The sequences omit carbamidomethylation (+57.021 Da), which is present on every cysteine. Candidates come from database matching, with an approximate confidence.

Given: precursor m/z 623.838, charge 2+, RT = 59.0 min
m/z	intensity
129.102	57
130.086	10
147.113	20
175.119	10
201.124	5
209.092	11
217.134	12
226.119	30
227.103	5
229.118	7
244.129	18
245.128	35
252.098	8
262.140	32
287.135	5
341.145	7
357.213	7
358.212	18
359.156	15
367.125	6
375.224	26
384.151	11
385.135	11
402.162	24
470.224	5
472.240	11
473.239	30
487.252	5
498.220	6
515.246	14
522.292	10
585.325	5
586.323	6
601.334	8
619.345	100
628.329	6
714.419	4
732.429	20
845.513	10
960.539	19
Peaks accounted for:
| m/z | ion |
|---|---|
| 147.113 | y1 |
| 262.140 | y2 |
| 375.224 | y3 |
| 522.292 | y4 |
| 619.345 | y5 |
| 732.429 | y6 |
| 845.513 | y7 |
| 960.539 | y8 |
| 287.135 | b2 |
| 402.162 | b3 |
| 515.246 | b4 |
| 628.329 | b5 |
| 129.102 | y1-H2O |
| 130.086 | y1-NH3 |
| 244.129 | y2-H2O |
| 357.213 | y3-H2O |
| 601.334 | y5-H2O |
| 714.419 | y6-H2O |
| 384.151 | b3-H2O |
| 385.135 | b3-NH3 |
| 498.220 | b4-NH3 |
| 487.252 | a4 |
| 201.124 | internal DI-CO |
| 217.134 | internal PF-CO |
| 229.118 | internal DI |
| 245.128 | internal PF |
| 358.212 | internal IPF |
| 473.239 | internal PFID |
Best candidate: [+43.0058]-DKDIIPFIDK
Assignment confidence: very high
Matched intensity: 82%
Bond coverage: 8 of 9
Protein's organism: Homo sapiens
Residues whose order the peaks leave open: D1-K2

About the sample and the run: Taxonomy: Homo sapiens. Conditions of this sample: clinical group: histologically normal; time: adult; material: CD4+ T cells; extract: basic reversed-phase peptide fractionation; method: basic reversed-phase fractionation, LTQ Orbitrap Elite; fraction: 06. The protease used was trypsin. Note that fragmentation was by HCD.